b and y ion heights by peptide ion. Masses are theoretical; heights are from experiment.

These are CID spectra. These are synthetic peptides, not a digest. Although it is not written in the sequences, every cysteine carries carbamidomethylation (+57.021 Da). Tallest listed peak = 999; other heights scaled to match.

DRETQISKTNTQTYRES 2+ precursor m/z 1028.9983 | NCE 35
554.2569 10 y4
630.2842 20 b5
655.3046 20 y5
743.3682 30 b6
830.4003 20 b7
884.4108 20 y7
911.9557 80 b15²⁺
958.4952 30 b8
971.4849 999 y16²⁺
976.4771 210 b16²⁺
998.4537 170 y8
1099.5015 40 y9
1173.5858 10 b10
1227.5964 20 y10
1314.6284 50 y11
1427.7125 10 y12
1656.8187 20 y14
1785.8613 10 y15

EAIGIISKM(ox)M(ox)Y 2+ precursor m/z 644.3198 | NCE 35
201.0870 30 b2
314.1711 50 b3
329.1166 60 y2
371.1925 160 b4
402.6852 20 y6²⁺
476.1520 100 y3
480.2652 40 b9²⁺
484.2766 300 b5
487.7379 70 y8²⁺
544.2800 210 y9²⁺
553.7828 330 b10²⁺
579.7985 170 y10²⁺
597.3607 220 b6
604.2469 270 y4
684.3926 80 b7
691.2789 729 y5
804.3630 999 y6
812.4876 50 b8
917.4471 80 y7
959.5230 70 b9
974.4686 270 y8
1087.5526 30 y9
1106.5585 40 b10

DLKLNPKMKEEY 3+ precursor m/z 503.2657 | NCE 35
182.0812 136 y1
229.1183 91 b2
292.6738 91 b5²⁺
462.7284 272 y7²⁺
470.2973 91 b4
519.7499 45 y8²⁺
568.2613 91 y4
576.2919 590 y9²⁺
584.3402 182 b5
599.3367 45 b10²⁺
640.3394 999 y10²⁺
663.8579 409 b11²⁺
681.3930 45 b6
696.8814 91 y11²⁺
699.3018 363 y5
924.4495 91 y7

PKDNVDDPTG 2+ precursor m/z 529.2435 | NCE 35
177.0870 40 y2
226.1550 30 b2
274.1397 519 y3
341.1819 20 b3
389.1667 150 y4
441.2036 40 b8²⁺
455.2249 60 b4
480.7171 10 y9²⁺
491.7274 370 b9²⁺
504.1936 90 y5
554.2933 200 b5
603.2620 20 y6
669.3203 260 b6
717.3050 20 y7
784.3472 999 b7
832.3319 40 y8
881.4000 40 b8
960.4269 20 y9

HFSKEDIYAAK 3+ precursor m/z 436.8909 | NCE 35
147.1128 171 y1
218.1499 146 y2
250.6344 73 b4²⁺
283.1708 49 y5²⁺
285.1346 439 b2
289.1870 219 y3
315.1557 219 b5²⁺
340.6843 49 y6²⁺
372.1666 707 b3
405.2056 49 y7²⁺
429.2112 292 b7²⁺
452.2504 658 y4
469.2531 122 y8²⁺
500.2616 244 b4
510.7429 122 b8²⁺
512.7691 463 y9²⁺
546.2615 268 b9²⁺
565.3344 560 y5
581.7800 439 b10²⁺
586.3033 999 y10²⁺
629.3042 73 b5
680.3614 341 y6
744.3311 97 b6
809.4039 122 y7
857.4152 24 b7